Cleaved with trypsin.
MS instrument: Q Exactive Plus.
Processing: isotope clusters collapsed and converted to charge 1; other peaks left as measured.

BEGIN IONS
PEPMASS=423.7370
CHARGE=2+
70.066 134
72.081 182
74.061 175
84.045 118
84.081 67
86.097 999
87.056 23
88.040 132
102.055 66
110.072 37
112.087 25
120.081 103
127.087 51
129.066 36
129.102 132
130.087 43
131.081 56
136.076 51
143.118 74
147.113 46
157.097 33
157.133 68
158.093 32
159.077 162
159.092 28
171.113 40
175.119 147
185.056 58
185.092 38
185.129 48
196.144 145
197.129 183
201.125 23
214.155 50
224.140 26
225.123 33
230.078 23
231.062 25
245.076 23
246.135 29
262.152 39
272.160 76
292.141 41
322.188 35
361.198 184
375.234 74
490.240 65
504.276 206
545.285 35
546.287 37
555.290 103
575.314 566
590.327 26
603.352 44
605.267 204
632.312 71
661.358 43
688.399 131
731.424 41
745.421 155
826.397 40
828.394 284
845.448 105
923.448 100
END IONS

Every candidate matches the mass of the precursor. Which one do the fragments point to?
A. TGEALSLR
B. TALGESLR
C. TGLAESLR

Choose C, TGLAESLR.

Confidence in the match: 99%
Peak assignments: immonium L/I (86.097) | y(5) (575.314) | y(4) (504.276) | a(1) (74.061) | b(2) (159.077) | y(7) (745.421) | y(1) (175.119) | y(6) (688.399) | immonium E-H2O (84.045) | b(3) (272.160) | y(3) (375.234) | int(GL-CO) (143.118) | int(LA-CO) (157.133) | immonium E (102.055) | a(2) (131.081) | int(LA) (185.129) | int(GL) (171.113) | y(1)-NH3 (158.093) | immonium R-NH3 (112.087) | int(SL) (201.125)